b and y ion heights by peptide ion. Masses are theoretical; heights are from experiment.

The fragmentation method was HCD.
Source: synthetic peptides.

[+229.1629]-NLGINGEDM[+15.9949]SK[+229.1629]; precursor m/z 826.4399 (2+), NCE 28
344.213 999 b1
376.276 470 y1
457.297 969 b2
463.308 250 y2
514.319 529 b3
610.343 889 y3
627.403 749 b4
654.837 80 y10 2+
725.370 270 y4
741.446 470 b5
798.467 120 b6
911.434 260 y6
927.510 250 b7
1025.477 360 y7
1042.537 879 b8
1138.561 80 y8
1195.583 270 y9
1308.667 130 y10

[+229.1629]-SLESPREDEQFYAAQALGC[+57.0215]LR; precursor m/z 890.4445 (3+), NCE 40
175.119 909 y1
288.203 150 y2
317.202 410 b1
430.286 270 b2
448.234 70 y3
450.261 140 b6 2+
505.255 350 y4
514.782 30 b7 2+
559.329 729 b3
572.296 999 b8 2+
618.339 350 y5
636.817 280 b9 2+
646.361 819 b4
689.376 440 y6
700.846 529 b10 2+
743.414 60 b5
774.381 619 b11 2+
817.435 340 y7
855.912 649 b12 2+
888.472 579 y8
891.431 649 b13 2+
926.949 410 b14 2+
959.509 759 y9
990.979 440 b15 2+
1012.486 240 y17 2+
1026.497 200 b16 2+
1056.002 330 y18 2+
1083.039 40 b17 2+
1111.550 50 b18 2+
1120.524 80 y19 2+
1122.572 649 y10
1177.066 90 y20 2+
1248.107 170 b20 2+
1269.641 370 y11
1272.627 70 b9
1397.699 230 y12
1400.686 60 b10
1526.742 350 y13
1547.754 40 b11
1641.769 60 y14

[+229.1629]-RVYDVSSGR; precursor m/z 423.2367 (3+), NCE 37
175.119 240 y1
193.639 260 b1 2+
232.140 80 y2
243.174 30 b2 2+
319.172 230 y3
324.705 90 b3 2+
382.219 999 b4 2+
386.271 40 b1
406.204 829 y4
431.753 60 b5 2+
475.269 140 b6 2+
485.340 20 b2
505.273 729 y5
518.785 70 b7 2+
547.296 90 b8 2+
620.300 290 y6
648.403 40 b3
763.430 120 b4
783.363 150 y7
862.498 20 b5
882.432 130 y8
949.530 20 b6

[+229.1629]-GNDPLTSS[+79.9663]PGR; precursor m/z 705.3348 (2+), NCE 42
175.119 210 y1
232.140 10 y2
287.192 70 b1
329.193 440 y3
401.235 110 b2
516.262 999 b3
613.314 50 b4
726.398 90 b5
827.446 40 b6

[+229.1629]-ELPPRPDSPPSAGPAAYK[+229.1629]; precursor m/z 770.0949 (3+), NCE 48
359.213 999 b1
376.276 320 y1
411.755 90 b5 2+
460.282 30 b6 2+
472.297 789 b2
517.795 250 b7 2+
539.339 270 y2
561.311 60 b8 2+
569.350 80 b3
610.376 140 y3
681.413 70 y4
701.880 40 b11 2+
737.399 30 b12 2+
765.909 40 b13 2+
778.466 100 y5
835.488 70 y6
1034.583 120 b7
1090.609 40 y9
1121.615 30 b8